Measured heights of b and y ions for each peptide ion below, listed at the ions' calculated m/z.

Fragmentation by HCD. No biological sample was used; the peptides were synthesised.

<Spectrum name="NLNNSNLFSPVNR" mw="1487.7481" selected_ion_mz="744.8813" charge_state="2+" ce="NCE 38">
<x>175.119 228.134 289.162 342.177 388.230 456.220 485.283 543.252 572.315 719.383 770.379 832.468 946.510 1033.542 1147.585 1261.628</x>
<h>0.32 0.49 0.17 0.14 0.04 0.03 0.95 0.09 1.00 1.00 0.01 0.37 0.35 0.33 0.28 0.32</h>
<assignment>"y_1" "b_2" "y_2" "b_3" "y_3" "b_4" "y_4" "b_5" "y_5" "y_6" "b_7" "y_7" "y_8" "y_9" "y_10" "y_11"</assignment>
</Spectrum>

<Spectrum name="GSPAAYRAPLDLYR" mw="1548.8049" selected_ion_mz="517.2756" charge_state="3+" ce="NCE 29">
<x>145.061 175.119 451.266 502.288 566.293 583.819 619.338 654.857 679.377 703.383 776.430 847.467</x>
<h>0.06 0.04 0.13 0.01 0.04 0.14 0.73 1.00 0.01 0.57 0.03 0.03</h>
<assignment>"b_2" "y_1" "y_3" "y_8^2+" "y_4" "y_9^2+" "y_10^2+" "y_11^2+" "y_5" "y_12^2+" "y_6" "y_7"</assignment>
</Spectrum>

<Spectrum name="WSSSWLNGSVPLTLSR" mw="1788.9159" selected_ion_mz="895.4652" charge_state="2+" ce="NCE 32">
<x>175.119 262.151 274.119 361.151 375.235 448.183 476.283 589.367 634.262 686.420 747.346 785.488 861.389 872.520 929.541 1043.584 1156.668 1342.748 1429.780 1516.812 1603.844</x>
<h>0.06 0.10 0.16 0.08 0.08 0.07 0.11 0.03 0.04 1.00 0.04 0.17 0.02 0.14 0.57 0.94 0.59 0.14 0.07 0.05 0.02</h>
<assignment>"y_1" "y_2" "b_2" "b_3" "y_3" "b_4" "y_4" "y_5" "b_5" "y_6" "b_6" "y_7" "b_7" "y_8" "y_9" "y_10" "y_11" "y_12" "y_13" "y_14" "y_15"</assignment>
</Spectrum>

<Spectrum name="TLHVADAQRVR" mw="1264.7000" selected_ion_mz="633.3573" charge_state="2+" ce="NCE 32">
<x>175.119 215.139 274.187 315.196 352.198 451.266 457.762 496.767 522.303 526.291 582.833 629.384 637.330 744.411 815.448 914.517 992.527 1051.576 1091.596</x>
<h>0.37 0.05 0.04 0.11 1.00 0.25 0.09 0.05 0.09 0.92 0.15 0.80 0.36 0.12 0.43 0.28 0.10 0.06 0.15</h>
<assignment>"y_1" "b_2" "y_2" "y_5^2+" "b_3" "b_4" "y_8^2+" "b_9^2+" "b_5" "y_9^2+" "y_10^2+" "y_5" "b_6" "y_6" "y_7" "y_8" "b_9" "y_9" "b_10"</assignment>
</Spectrum>